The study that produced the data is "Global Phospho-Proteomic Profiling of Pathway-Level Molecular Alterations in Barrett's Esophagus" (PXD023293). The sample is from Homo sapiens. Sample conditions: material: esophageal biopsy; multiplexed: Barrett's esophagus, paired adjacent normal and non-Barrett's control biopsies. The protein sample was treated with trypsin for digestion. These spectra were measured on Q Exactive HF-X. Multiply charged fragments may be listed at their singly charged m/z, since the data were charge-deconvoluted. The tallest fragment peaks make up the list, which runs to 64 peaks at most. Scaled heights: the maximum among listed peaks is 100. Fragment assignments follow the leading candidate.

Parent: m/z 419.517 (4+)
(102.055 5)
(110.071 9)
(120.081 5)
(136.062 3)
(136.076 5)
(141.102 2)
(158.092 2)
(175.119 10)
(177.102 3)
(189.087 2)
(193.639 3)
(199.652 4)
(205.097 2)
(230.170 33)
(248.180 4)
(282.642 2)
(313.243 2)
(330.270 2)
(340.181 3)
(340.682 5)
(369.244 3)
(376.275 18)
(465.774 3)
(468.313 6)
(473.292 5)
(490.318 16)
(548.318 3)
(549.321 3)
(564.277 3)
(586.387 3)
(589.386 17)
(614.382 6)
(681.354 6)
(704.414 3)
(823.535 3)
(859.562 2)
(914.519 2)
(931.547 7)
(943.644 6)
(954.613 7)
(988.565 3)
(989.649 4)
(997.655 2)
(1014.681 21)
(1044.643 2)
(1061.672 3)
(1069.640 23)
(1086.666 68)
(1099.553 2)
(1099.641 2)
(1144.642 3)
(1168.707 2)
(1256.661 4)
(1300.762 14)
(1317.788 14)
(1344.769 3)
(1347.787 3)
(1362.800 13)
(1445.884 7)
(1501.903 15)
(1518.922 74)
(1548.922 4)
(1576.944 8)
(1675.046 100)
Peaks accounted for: {"102.055": "Imm-E", "193.639": "b1^2", "230.170": "cleaved tag", "376.275": "y1", "468.313": "b2-NH3", "473.292": "y2-NH3", "490.318": "y2", "586.387": "a3", "589.386": "y3", "614.382": "b3", "704.414": "y4", "954.613": "b4-NH3", "1044.643": "y5-NH3", "1061.672": "y5", "1069.640": "b5-NH3", "1086.666": "b5", "1168.707": "b6-NH3", "1675.046": "p"}
Putative peptide: (+229.16)-RVEK(+229.16)DVNK(+229.16)
How sure: secure
Molecular formula: C65[13C]12H134N17[15N]3O20 | Monoisotopic mass: 1674.0397 Da | Explained intensity: 51% | Bonds covered: 6 of 7 | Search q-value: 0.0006 | Precursor neutral mass: 1674.039 Da